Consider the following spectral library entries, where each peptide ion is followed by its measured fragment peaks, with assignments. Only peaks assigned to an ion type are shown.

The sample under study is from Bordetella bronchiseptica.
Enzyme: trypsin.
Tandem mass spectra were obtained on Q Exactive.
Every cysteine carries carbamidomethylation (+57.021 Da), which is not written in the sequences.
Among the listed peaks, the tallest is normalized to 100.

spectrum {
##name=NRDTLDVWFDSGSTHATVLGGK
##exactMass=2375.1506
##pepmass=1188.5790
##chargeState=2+
MZ         Rel. Int.  label
================================
110.071    66.8       immonium H
120.081    21.1       immonium F
129.102    46.8       y1-H2O
147.112    27.7       y1
204.136    13.8       y2
215.139    22.9       int. TL
261.155    30.5       y3
374.238    59.7       y4
386.178    18.9       b3
473.309    37.1       y5
574.357    27.8       y6
645.391    47.8       y7
715.336    100.0      b6
782.444    20.8       y8
814.405    36.0       b7
901.904    25.3       b16^2
943.431    15.7       b17-H2O^2
952.441    22.8       b17^2
1000.471   37.0       b8
1114.581   18.9       y12
1147.565   22.4       b9
1179.569   32.7       prec-H2O^2
1262.583   52.4       b10
}
P(correct): 99%

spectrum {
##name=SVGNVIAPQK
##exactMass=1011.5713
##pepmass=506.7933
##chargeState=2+
MZ         Rel. Int.  label
================================
101.071    5.8        immonium Q
101.108    5.3        immonium K
129.103    69.4       y1-H2O
130.087    12.1       y1-NH3
147.113    15.0       y1
159.113    100.0      a2
169.098    2.5        b2-H2O
172.072    10.1       int. GN
187.108    22.1       b2
226.119    22.3       b3-H2O
244.128    6.0        b3
257.161    3.1        y2-H2O
258.145    4.8        y2-NH3
271.141    10.6       int. VGN
275.171    3.4        y2
341.146    3.7        b4-NH3
354.214    3.0        y3-H2O
358.174    3.1        b4
372.225    51.5       y3
384.226    2.5        int. GNVI
410.239    2.8        int. IAPQ
443.262    21.2       y4
457.242    3.0        b5
556.348    10.9       y5
655.412    4.1        y6
721.390    16.7       b8-NH3
769.454    2.4        y7
809.453    2.2        y8-NH3
826.479    16.1       y8
}
P(correct): 99%

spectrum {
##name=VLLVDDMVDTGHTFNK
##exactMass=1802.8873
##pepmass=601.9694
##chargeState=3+
MZ         Rel. Int.  label
================================
104.053    20.0       immonium M
110.072    6.3        immonium H
120.081    6.7        immonium F
129.102    16.3       y1-H2O
130.086    4.4        y1-NH3
147.113    7.1        y1
185.165    100.0      a2
199.180    6.2        int. LL-CO
213.159    52.4       b2
217.081    2.6        int. DT
227.175    4.1        int. LL
247.075    4.4        int. DM
261.157    6.5        y2
326.242    5.6        b3
328.186    2.9        int. LVD
330.129    11.2       int. VDD
362.101    6.4        int. DDM
390.211    3.2        y3-H2O
461.169    3.9        int. VDDM
509.269    4.5        y4
804.393    4.6        y7
919.427    12.3       y8
1018.497   5.1        y9
}
P(correct): 99%